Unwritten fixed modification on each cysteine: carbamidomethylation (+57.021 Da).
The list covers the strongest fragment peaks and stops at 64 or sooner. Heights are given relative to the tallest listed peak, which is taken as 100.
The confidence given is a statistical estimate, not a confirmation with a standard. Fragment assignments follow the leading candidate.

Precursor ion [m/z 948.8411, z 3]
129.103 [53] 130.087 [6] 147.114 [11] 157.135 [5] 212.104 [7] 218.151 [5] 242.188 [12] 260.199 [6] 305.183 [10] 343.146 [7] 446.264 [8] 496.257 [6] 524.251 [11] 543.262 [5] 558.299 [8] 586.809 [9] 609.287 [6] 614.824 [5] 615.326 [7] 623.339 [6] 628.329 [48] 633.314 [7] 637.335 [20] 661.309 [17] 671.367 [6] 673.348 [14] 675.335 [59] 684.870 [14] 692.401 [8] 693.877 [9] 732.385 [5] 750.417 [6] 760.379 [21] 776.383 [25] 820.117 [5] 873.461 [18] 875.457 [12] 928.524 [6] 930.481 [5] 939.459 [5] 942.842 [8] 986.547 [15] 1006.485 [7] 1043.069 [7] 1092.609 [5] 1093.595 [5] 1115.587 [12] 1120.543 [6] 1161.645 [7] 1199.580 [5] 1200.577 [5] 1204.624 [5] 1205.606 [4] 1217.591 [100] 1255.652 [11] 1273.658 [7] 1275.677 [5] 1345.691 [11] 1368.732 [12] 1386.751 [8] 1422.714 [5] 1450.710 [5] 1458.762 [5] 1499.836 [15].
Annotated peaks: y1 at 147.11 | y2 at 218.15 | y3 at 305.18 | y7 at 675.34 | y8 at 776.38 | y9 at 875.46 | y10 at 1006.49 | y11 at 1120.54 | y12 at 1217.59 | y13 at 1345.69 | y13(2+) at 673.35 | y14 at 1458.76 | y20(2+) at 1043.07 | y21(2+) at 1092.61 | b5 at 524.25 | b6 at 661.31 | b7 at 760.38 | b8 at 873.46 | b9 at 986.55 | b10 at 1115.59 | b10(2+) at 558.30 | b11(2+) at 586.81 | b12 at 1273.66 | b12(2+) at 637.34 | b13 at 1386.75 | b13(2+) at 693.88 | b14 at 1499.84 | b14(2+) at 750.42 | y1-H2O at 129.10 | y1-NH3 at 130.09 | y12-H2O at 1199.58 | y12-NH3 at 1200.58 | b12-H2O at 1255.65 | b12-H2O(2+) at 628.33 | b13-H2O at 1368.73 | b13-H2O(2+) at 684.87 | a2 at 157.14 | a5 at 496.26 | a6 at 633.31 | a7 at 732.39 | precursor-H2O(3+) at 942.84 | internal PN at 212.10 | internal LK at 242.19 | internal PNM at 343.15 | internal PNMVT at 543.26
Putative peptide: ALSDHHVLLEGTLLKPNMVTPGSESAK
Posterior probability: 99%
Mods: none
Mass error: +5.7 ppm
Matched intensity: 86%
Protein: Fructose-bisphosphate aldolase 6, cytosolic (FBA6, Q9SJQ9)
Location: 211-237
Observed mass: 2843.501 Da

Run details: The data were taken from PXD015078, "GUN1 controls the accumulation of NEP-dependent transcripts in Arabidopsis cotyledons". Species: Arabidopsis thaliana. Recorded for this sample: strain: Col-0; genotype: wild type; material: seedlings (cotyledons); treatment: lincomycin; time: 6 days after sowing; extract: soluble protein fraction. The digest was prepared with trypsin. Which instrument? Q Exactive.